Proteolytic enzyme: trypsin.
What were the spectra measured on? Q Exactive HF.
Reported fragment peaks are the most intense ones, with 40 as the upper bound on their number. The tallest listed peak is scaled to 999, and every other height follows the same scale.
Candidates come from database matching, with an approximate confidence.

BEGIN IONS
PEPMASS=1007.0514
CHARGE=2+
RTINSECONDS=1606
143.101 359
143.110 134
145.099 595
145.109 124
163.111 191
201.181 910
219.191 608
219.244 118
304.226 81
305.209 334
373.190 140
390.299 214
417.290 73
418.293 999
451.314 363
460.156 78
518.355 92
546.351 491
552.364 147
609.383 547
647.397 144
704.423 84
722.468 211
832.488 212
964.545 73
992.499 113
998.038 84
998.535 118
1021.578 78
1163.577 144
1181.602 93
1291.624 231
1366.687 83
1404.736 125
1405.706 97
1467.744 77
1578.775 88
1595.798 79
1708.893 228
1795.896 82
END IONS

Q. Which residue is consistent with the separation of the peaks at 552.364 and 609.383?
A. It works out to 57.019, which fits glycine (G) (residue mass 57.021).

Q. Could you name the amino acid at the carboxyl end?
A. The residue is lysine (K).

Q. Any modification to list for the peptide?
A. Yes, it carries an iTRAQ 8-plex tag on the N-terminus, carbamidomethylation on C6 and an iTRAQ 8-plex tag on K13.

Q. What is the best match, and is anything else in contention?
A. [iTRAQ8plex]-IQTGQC[Carbamidomethyl]GNQIGTK[iTRAQ8plex] - 0.99

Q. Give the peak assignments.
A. 305.209 is intact tag; 390.299 is a1; 418.293 is b1; 451.314 is y1; 460.156 is int QC[Carbamidomethyl]GN; 518.355 is a2; 546.351 is b2; 552.364 is y2; 609.383 is y3; 647.397 is b3; 704.423 is b4; 722.468 is y4; 832.488 is b5; 992.499 is b6; 998.038 is precursor-H2O++; 998.535 is precursor-NH3++; 1021.578 is y7; 1163.577 is b8; 1181.602 is y8; 1291.624 is b9; 1366.687 is y10; 1404.736 is b10; 1467.744 is y11; 1578.775 is y12-NH3; 1595.798 is y12

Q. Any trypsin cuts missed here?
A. No.